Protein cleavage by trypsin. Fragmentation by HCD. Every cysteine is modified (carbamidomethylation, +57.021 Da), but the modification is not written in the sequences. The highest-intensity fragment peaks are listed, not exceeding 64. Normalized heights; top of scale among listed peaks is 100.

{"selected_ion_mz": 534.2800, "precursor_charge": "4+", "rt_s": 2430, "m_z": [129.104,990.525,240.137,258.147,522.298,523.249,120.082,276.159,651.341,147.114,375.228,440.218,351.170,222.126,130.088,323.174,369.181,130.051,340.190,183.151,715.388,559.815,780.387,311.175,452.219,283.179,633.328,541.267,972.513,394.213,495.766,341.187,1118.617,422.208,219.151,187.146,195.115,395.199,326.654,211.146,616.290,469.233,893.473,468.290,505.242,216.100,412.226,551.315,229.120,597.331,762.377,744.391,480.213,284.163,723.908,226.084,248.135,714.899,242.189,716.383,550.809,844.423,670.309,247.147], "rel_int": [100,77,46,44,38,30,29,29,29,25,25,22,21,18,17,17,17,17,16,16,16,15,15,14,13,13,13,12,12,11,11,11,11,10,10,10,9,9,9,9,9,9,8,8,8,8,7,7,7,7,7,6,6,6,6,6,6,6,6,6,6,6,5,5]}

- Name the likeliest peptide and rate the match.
  EKEATENTIKPLEQ[+0.9840]FVEK (firm)

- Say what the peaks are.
  120.082 [immonium F], 129.104 [y_1-H2O], 130.088 [y_1-NH3], 147.114 [y_1], 183.151 [PL-CO internal], 211.146 [PL internal], 216.100 [NT internal], 219.151 [FV-CO internal], 229.120 [VE internal], 240.137 [b_2-H2O], 242.189 [IK internal], 247.147 [FV internal], 258.147 [b_2], 276.159 [y_2], 340.190 [PLE internal], 369.181 [b_3-H2O], 375.228 [y_3], 440.218 [b_4-H2O], 468.290 [KPLE internal], 469.233 [PLEQ[+0.9840] internal], 495.766 [y_8++], 522.298 [y_4], 541.267 [b_5-H2O], 550.809 [y_9-H2O++], 551.315 [y_9-H2O++ 13C], 559.815 [y_9++], 633.328 [y_5-H2O], 651.341 [y_5], 670.309 [b_6-H2O], 714.899 [y_12-H2O++], 715.388 [y_12-NH3++], 723.908 [y_12++], 762.377 [y_6-H2O], 780.387 [y_6], 893.473 [y_7], 972.513 [y_8-H2O], 990.525 [y_8], 1118.617 [y_9]

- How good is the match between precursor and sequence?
  A theoretical m/z of 534.2783 puts the error at +3.2 ppm.

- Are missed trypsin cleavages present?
  Yes: after K2 (1 in all).

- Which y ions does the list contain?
  y1, y2, y3, y4, y5, y6, y7, y8, y9 and y12.